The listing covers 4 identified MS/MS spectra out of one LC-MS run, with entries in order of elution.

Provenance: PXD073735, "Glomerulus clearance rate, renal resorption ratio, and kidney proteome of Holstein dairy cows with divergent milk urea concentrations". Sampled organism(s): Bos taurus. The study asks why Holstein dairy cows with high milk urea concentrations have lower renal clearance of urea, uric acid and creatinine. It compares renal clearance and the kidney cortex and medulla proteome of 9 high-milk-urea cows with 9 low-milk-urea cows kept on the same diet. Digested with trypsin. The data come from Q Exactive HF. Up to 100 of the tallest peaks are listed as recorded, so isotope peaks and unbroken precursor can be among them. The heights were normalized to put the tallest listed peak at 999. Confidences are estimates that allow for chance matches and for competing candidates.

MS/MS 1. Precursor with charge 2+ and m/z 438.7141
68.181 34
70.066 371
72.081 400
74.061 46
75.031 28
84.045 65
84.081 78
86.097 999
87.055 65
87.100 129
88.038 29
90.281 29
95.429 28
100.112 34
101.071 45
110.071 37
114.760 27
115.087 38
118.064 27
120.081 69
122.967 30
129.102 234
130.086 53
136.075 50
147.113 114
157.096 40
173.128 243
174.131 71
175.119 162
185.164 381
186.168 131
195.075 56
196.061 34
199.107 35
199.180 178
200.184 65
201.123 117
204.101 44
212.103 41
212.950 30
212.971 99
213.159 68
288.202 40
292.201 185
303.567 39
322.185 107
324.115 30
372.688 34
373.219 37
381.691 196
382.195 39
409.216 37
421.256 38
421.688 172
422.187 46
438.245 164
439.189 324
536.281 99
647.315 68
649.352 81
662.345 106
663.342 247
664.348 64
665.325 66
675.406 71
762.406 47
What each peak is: 70.066 = imm(P) | 72.081 = imm(V) | 84.045 = imm(E-H2O) | 87.055 = a1 | 88.038 = imm(D) | 120.081 = imm(F) | 175.119 = y1 | 195.075 = b2-NH3 | 212.103 = b2 | 322.185 = y2 | 324.115 = b3-NH3 | 372.688 = y6-H2O++ | 381.691 = y6++ | 382.195 = y6++ iso1 | 421.256 = y3 | 536.281 = y4 | 647.315 = y5-H2O | 665.325 = y5
Ranked matches:
- NPEDVFR [almost certain, 99%]
Protein: DnaJ homolog subfamily B member 6 (DNAJB6, Q0III6)

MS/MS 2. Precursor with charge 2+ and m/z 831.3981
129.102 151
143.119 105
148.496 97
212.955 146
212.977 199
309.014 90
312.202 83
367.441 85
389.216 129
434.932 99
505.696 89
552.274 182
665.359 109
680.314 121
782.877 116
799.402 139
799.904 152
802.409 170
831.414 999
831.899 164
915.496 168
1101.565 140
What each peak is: 129.102 = y1-H2O | 143.119 = a2 | 389.216 = y3 | 552.274 = y4 | 665.359 = y5 | 680.314 = y11-NH3++ | 799.402 = prec-CH4SO++ | 799.904 = prec-CH4SO++ iso1 | 802.409 = y6 | 915.496 = y7 | 1101.565 = y9
Ranked matches:
- LGDQM[+15.9949]ADLHLYNQK [highly likely, 90%]
Protein: protein-ribulosamine 3-kinase (FN3K, A0AAA9TNS6)

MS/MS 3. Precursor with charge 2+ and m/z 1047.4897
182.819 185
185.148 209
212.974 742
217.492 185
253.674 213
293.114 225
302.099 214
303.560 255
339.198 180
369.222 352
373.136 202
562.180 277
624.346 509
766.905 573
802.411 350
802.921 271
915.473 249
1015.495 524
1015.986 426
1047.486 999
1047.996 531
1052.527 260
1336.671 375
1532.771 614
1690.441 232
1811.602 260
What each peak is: 302.099 = int. EGD | 369.222 = y3 | 373.136 = int. EGDA | 562.180 = b5 | 624.346 = y6 | 766.905 = y15++ | 802.411 = y16++ | 915.473 = y8 | 1047.486 = prec++ | 1047.996 = prec++ iso1 | 1052.527 = y9 | 1336.671 = y13 | 1532.771 = y15
Ranked matches:
- [+42.0106]-M[+15.9949]EGDAPVAAAAHYQPASPPR [highly likely, 90%]
Protein: Protein N-terminal glutamine amidohydrolase (NTAQ1, Q3T0D3)

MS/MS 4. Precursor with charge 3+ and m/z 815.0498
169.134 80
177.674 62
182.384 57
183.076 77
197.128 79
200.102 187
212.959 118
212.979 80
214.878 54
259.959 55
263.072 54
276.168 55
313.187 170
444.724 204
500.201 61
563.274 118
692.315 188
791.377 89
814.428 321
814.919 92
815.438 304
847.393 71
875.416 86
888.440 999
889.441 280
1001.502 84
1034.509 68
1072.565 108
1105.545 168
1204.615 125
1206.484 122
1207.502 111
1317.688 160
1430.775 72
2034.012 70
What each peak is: 169.134 = int. PV-CO | 197.128 = int. PV | 276.168 = y2 | 444.724 = y8++ | 563.274 = y5 | 692.315 = y6 | 791.377 = y7 | 875.416 = b8 | 888.440 = y8 | 889.441 = y8 iso1 | 1072.565 = y10 | 1206.484 = b11-H2O
Ranked matches:
- VDGETM[+15.9949]IIM[+15.9949]DSFALPVEGTETR [highly likely, 90%]
Protein: COP9 signalosome complex subunit 5 (COPS5, A0AAA9T0R6)